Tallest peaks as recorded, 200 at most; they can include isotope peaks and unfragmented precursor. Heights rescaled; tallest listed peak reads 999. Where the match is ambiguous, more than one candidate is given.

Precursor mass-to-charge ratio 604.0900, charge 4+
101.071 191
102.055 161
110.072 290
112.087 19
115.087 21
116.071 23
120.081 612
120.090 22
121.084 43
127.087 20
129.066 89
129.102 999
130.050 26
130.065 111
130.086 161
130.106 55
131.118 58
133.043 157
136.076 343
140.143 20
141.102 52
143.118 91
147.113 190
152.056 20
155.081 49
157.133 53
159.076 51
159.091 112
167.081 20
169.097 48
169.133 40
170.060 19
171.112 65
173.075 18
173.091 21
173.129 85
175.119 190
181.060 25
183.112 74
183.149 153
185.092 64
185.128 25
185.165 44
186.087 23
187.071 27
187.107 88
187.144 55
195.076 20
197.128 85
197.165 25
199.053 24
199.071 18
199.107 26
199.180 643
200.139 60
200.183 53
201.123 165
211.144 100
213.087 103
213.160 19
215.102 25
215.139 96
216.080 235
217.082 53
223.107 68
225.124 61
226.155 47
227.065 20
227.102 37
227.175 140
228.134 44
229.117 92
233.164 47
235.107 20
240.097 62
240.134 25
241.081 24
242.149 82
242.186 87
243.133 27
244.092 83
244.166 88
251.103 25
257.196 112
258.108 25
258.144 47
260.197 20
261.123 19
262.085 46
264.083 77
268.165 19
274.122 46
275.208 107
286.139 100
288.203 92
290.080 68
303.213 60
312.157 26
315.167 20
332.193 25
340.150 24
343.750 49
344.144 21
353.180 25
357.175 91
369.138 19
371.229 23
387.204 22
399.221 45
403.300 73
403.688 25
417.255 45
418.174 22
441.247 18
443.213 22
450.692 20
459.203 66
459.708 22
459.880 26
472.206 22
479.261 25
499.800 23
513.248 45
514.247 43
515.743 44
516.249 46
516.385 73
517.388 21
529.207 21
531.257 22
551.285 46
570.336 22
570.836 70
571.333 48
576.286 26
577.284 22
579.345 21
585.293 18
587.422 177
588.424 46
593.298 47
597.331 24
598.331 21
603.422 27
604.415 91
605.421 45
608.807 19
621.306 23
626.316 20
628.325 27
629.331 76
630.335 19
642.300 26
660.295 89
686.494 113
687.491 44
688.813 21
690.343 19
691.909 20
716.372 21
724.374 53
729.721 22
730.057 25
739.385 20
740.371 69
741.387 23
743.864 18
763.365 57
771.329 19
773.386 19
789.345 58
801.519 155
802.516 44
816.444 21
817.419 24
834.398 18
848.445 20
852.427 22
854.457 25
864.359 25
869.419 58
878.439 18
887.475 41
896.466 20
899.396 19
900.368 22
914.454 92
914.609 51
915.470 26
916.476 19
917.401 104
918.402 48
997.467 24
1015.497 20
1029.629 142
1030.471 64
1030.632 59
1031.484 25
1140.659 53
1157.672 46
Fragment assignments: 147.113: y1, 275.208: y2, 403.300: y3, 516.385: y4, 587.422: y5, 686.494: y6, 343.750: y6 2+, 801.519: y7, 914.609: y8, 1029.629: y9, 1157.672: y10, 579.345: y10 2+, 729.721: y18 3+, 227.175: b2, 387.204: b3, 516.249: b4, 1015.497: b8, 129.102: y1-H2O, 130.086: y1-NH3, 257.196: y2-H2O, 1140.659: y10-NH3, 570.336: y10-H2O 2+, 570.836: y10-NH3 2+, 199.180: a2, 286.139: internal-DVA, 344.144: internal-DLD, 357.175: internal-LQD, 371.229: internal-EKL, 399.221: internal-LDVA, 418.174: internal-C[Carbamidomethyl]EK, 443.213: internal-DLDV, 472.206: internal-QDLD, 531.257: internal-LC[Carbamidomethyl]EK, 101.071: imm(Q), 102.055: imm(E), 133.043: imm(C(cam)), 200.183: a2 M+1, 517.388: y4 M+1, 571.333: y10-NH3 2+ M+1, 588.424: y5 M+1, 730.057: y18 3+ M+1, 802.516: y7 M+1, 1030.632: y9 M+1
Match: LLC[Carbamidomethyl]EKLEEQLQDLDVALKKK (99%)
Modified residues: carbamidomethylation on C3 | Calculated mass: 2412.3298 Da | Precursor error: +0.5 ppm | Explained intensity: 36% | Bonds covered: 14 of 19 | Source protein: Remodeling and spacing factor 1 (RSF1, Q96T23) | Residues: 942-961 | Neutral mass: 2412.331 Da

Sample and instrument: Organism: Homo sapiens. Recorded for this sample: material: peripheral blood mononuclear cells; treatment: untreated control; extract: nuclear proteins; method: Q Exactive LC-MS/MS. The sample was digested using trypsin. Fragmented using HCD.